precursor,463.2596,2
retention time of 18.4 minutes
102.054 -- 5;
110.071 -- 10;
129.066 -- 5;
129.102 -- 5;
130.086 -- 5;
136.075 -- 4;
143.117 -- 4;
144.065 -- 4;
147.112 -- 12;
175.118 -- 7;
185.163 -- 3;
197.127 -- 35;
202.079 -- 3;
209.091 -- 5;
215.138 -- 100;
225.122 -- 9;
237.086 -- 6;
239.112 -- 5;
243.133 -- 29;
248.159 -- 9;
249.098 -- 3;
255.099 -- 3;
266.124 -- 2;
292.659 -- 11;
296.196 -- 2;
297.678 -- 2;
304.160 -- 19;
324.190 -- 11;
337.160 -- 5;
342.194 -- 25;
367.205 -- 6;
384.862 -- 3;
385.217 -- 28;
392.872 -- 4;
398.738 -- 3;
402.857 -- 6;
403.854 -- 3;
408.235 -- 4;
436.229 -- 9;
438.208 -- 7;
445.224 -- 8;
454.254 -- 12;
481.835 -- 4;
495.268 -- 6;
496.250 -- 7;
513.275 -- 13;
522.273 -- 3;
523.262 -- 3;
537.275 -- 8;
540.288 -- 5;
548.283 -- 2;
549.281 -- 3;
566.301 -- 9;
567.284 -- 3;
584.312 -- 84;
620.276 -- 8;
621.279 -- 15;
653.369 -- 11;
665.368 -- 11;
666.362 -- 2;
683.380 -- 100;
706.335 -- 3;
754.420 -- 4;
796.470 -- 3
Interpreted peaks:
215.138,a2
683.380,y6
584.312,y5
243.133,b2
385.217,y3
342.194,y6^2+
513.275,y4
147.112,y1
454.254,prec-H2O^2+
665.368,y6-H2O
292.659,y5^2+
324.190,b3-H2O
110.071,imm H
225.122,b2-H2O
248.159,y2
436.229,internal VAQH
566.301,y5-H2O
438.208,internal AQHT
496.250,y4-NH3
495.268,y4-H2O
367.205,y3-H2O
337.160,internal AQH
129.102,y1-H2O
102.054,a1
239.112,internal HT
130.086,y1-NH3
398.738,y7^2+
796.470,y7
567.284,y5-NH3
266.124,internal QH
Potential peptides:
1. EIVAQHTK	99%
Modified residues: none
Molecular formula: C40H68N12O13
Calculated mass: 924.5029 Da
Protein's organism: Homo sapiens
Neutral mass: 924.505 Da

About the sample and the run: The sample under study is from Homo sapiens. For digestion, trypsin was used. Spectra were acquired by HCD fragmentation.